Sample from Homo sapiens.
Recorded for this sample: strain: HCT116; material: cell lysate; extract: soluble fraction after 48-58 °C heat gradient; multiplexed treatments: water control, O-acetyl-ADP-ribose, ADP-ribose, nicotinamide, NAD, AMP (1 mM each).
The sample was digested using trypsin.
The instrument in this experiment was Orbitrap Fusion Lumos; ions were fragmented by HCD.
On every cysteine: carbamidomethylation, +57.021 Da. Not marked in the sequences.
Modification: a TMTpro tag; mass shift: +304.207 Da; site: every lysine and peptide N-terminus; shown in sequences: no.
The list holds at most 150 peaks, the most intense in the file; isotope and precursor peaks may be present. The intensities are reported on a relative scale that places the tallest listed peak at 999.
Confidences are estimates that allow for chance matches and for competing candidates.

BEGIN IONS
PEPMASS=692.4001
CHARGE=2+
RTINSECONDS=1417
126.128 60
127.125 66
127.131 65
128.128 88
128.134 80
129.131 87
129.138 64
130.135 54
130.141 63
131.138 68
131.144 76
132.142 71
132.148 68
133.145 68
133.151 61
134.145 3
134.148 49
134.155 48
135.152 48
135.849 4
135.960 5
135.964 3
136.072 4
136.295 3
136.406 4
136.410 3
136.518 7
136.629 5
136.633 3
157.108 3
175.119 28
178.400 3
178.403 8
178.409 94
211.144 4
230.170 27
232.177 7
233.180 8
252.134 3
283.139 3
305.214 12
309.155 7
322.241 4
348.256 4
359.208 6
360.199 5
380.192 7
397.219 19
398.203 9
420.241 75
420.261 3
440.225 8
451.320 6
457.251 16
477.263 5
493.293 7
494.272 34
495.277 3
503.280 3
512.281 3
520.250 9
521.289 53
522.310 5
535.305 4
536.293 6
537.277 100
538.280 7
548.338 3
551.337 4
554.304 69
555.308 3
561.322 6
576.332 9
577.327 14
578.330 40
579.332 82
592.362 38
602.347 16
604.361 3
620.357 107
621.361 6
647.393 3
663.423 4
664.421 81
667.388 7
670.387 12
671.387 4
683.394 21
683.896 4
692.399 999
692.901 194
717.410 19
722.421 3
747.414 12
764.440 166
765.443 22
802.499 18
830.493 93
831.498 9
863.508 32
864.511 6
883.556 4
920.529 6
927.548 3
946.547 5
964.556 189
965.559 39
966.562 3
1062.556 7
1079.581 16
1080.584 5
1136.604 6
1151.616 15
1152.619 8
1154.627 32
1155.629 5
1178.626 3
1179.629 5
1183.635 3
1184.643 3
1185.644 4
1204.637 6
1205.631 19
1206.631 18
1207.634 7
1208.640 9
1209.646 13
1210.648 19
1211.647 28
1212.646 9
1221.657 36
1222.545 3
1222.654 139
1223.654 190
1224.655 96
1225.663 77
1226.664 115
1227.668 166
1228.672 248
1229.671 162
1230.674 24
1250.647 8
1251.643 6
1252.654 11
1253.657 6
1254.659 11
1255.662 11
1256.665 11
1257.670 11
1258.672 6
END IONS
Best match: DTVPLPPGGAR, probability 99%
Elemental formula: C55[13C]7H103N15[15N]2O18 | Explained intensity: 62% | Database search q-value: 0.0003 | Protein match: Phosphoenolpyruvate carboxykinase [GTP], mitochondrial (PCK2, Q16822) | Observed mass: 1382.786 Da | Order not shown by the fragments: G8-A10
Annotated peaks: 692.399 = parent++, 692.901 = parent++ isotope, 964.556 = y10+, 764.440 = y8+, 620.357 = b3+, 537.277 = y6-NH3+, 830.493 = b5+, 128.128 = tag reporter, 129.131 = tag reporter, 128.134 = tag reporter, 131.144 = tag reporter, 420.241 = b1+, 132.142 = tag reporter, 554.304 = y6+, 133.145 = tag reporter, 131.138 = tag reporter, 132.148 = tag reporter, 127.125 = tag reporter, 127.131 = tag reporter, 129.138 = tag reporter, 130.141 = tag reporter, 133.151 = tag reporter, 126.128 = tag reporter, 130.135 = tag reporter, 521.289 = b2+, 134.148 = tag reporter, 134.155 = tag reporter, 135.152 = tag reporter, 965.559 = y10+ isotope, 592.362 = a3+, 863.508 = y9+, 175.119 = y1+, 765.443 = y8+ isotope, 683.394 = parent-H2O++, 717.410 = b4+, 802.499 = a5+, 457.251 = y5+, 602.347 = b3-H2O+, 747.414 = y8-NH3+, 305.214 = whole tag, 831.498 = b5+ isotope, 440.225 = y5-NH3+, 380.192 = PPGGA internal, 538.280 = y6-NH3+ isotope, 309.155 = PPGG internal, 493.293 = a2+, 667.388 = y7+, 864.511 = y9+ isotope, 621.361 = b3+ isotope, 946.547 = y10-H2O+, 360.199 = y4+, 683.896 = parent-H2O++ isotope, 555.308 = y6+ isotope, 134.145 = tag reporter, 157.108 = y1-H2O+, 503.280 = b2-H2O+, 927.548 = b6+, 252.134 = PPG internal, 283.139 = PGGA internal, 966.562 = y10+ 2nd isotope